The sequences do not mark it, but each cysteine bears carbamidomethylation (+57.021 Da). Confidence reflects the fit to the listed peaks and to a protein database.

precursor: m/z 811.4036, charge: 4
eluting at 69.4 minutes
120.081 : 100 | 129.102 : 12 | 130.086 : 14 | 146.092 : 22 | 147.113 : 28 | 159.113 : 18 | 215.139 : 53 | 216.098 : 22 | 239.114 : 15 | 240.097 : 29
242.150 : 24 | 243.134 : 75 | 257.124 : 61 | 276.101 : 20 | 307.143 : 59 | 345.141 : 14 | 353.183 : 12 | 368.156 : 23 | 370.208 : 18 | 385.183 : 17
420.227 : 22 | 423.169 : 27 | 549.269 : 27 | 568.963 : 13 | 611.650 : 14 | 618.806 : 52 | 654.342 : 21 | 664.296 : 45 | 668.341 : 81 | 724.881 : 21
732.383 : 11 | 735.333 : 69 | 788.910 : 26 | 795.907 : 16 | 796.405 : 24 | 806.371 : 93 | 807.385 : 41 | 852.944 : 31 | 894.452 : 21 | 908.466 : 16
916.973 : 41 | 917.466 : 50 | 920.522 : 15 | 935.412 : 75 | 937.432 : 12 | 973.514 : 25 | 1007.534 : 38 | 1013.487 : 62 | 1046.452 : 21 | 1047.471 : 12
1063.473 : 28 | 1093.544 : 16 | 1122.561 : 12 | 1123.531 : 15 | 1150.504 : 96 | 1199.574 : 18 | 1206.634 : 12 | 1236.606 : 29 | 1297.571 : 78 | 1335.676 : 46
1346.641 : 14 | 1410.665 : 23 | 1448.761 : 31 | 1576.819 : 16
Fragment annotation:
  120.08 immonium F
  1150.50 y10
  806.37 y7
  668.34 b12++
  1297.57 y11
  935.41 y8
  243.13 b2
  735.33 y6
  257.12 QQ internal
  307.14 y2
  215.14 a2
  618.81 b11++
  917.47 b16++ isotope
  1335.68 b12
  664.30 y5
  916.97 b16++
  1007.53 b9
  1448.76 b13
  852.94 b15++
  1236.61 b11
  147.11 y1
  1063.47 y9
  549.27 y4
  788.91 b14++
  973.51 b17++
  242.15 LQ internal
  1410.67 y12
  216.10 SQ internal
  420.23 y3
  894.45 b8
  724.88 b13++
  1046.45 y9-NH3
  370.21 LQQ internal
  385.18 QQQ internal
  1576.82 b14
  345.14 SQE internal
  130.09 y1-NH3
  1122.56 b10
  129.10 y1-H2O
Ranking:
  LELCAVHALN(+0.98)NVLQQQLFSQEAADEICK, 90%
  LELCAVHALNN(+0.98)VLQQQLFSQEAADEICK, 10%
The site of the modification is ambiguous.
Modifications: deamidation on N10 | Molecular formula: C139H224N38O47S2 | Precursor mass error: +3.2 ppm | Bond coverage: 21 of 27 | Source protein: Josephin-2 (JOSD2, Q8TAC2) | Taxon: Homo sapiens | Precursor neutral mass: 3241.585 Da | Order not shown by the fragments: L1-E2, L3-A8

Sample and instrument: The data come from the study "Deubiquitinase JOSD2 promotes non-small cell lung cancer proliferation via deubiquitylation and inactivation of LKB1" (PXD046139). Sampled organism(s): Homo sapiens. The sample: material: cell lysate affinity pull-down. The peptides result from digestion with trypsin. Instrument: Q Exactive Plus (fragmentation by HCD).